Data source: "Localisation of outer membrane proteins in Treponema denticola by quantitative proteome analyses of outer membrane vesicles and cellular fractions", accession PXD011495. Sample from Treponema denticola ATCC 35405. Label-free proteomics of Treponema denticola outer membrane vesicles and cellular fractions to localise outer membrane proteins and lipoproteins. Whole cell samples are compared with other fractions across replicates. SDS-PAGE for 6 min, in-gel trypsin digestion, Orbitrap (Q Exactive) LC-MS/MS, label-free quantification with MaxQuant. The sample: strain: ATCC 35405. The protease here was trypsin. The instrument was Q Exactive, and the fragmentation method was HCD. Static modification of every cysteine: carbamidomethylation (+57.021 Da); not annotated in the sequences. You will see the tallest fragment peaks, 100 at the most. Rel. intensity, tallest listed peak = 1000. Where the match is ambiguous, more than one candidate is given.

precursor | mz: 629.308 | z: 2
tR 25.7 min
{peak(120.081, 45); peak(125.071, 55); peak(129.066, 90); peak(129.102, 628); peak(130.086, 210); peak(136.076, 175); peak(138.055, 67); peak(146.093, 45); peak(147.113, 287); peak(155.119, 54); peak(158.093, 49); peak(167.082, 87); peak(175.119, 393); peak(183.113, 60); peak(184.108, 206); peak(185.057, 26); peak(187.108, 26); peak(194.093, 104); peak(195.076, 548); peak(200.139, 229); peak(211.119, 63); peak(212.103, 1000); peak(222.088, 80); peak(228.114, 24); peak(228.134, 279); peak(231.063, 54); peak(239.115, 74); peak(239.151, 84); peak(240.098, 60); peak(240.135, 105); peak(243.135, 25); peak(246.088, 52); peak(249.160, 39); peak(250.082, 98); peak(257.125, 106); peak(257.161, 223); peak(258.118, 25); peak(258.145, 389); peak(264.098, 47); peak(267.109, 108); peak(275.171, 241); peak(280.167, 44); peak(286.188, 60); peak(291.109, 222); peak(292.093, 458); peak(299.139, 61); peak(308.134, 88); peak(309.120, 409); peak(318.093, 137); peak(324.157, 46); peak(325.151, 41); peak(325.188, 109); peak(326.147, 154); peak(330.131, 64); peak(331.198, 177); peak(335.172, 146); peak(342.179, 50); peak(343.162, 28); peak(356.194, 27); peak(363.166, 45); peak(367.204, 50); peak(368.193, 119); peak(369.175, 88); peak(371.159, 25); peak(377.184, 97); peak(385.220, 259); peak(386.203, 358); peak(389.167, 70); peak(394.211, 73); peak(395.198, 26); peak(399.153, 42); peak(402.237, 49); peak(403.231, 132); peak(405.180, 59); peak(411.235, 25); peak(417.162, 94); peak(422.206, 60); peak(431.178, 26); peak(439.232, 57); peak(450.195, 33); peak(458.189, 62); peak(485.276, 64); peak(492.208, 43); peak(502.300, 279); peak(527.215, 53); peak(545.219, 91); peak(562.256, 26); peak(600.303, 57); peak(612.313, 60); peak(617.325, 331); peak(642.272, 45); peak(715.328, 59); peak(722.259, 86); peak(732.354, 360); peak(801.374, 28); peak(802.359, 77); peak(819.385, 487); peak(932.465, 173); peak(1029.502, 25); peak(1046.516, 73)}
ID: NPNLSDDVQQK [99%]
PTMs: none; Theoretical neutral mass: 1256.5997 Da; Bonds covered: 9 of 10; Precursor neutral mass: 1256.601 Da; Residues whose order the peaks leave open: N1-P2
Interpreted peaks:
| m/z | ion |
|---|---|
| 129.102 | y1-H2O |
| 130.086 | y1-NH3 |
| 147.113 | y1 |
| 184.108 | a2 |
| 194.093 | b2-H2O |
| 195.076 | b2-NH3 |
| 200.139 | internal-NL-CO |
| 212.103 | b2 |
| 228.134 | internal-NL |
| 231.063 | internal-DD |
| 257.125 | internal-QQ |
| 257.161 | y2-H2O |
| 258.145 | y2-NH3 |
| 275.171 | y2 |
| 308.134 | b3-H2O |
| 309.120 | b3-NH3 |
| 318.093 | internal-SDD |
| 325.188 | internal-PNL |
| 326.147 | b3 |
| 330.131 | internal-DDV |
| 343.162 | internal-DVQ |
| 356.194 | internal-VQQ |
| 385.220 | y3-H2O |
| 386.203 | y3-NH3 |
| 403.231 | y3 |
| 411.235 | a4 |
| 417.162 | internal-SDDV |
| 422.206 | b4-NH3 |
| 431.178 | internal-LSDD |
| 439.232 | b4 |
| 458.189 | internal-DDVQ |
| 485.276 | y4-NH3 |
| 502.300 | y4 |
| 600.303 | y5-NH3 |
| 617.325 | y5 |
| 642.272 | internal-PNLSDD |
| 715.328 | y6-NH3 |
| 732.354 | y6 |
| 801.374 | y7-H2O |
| 802.359 | y7-NH3 |
| 819.385 | y7 |
| 932.465 | y8 |
| 1046.516 | y9 |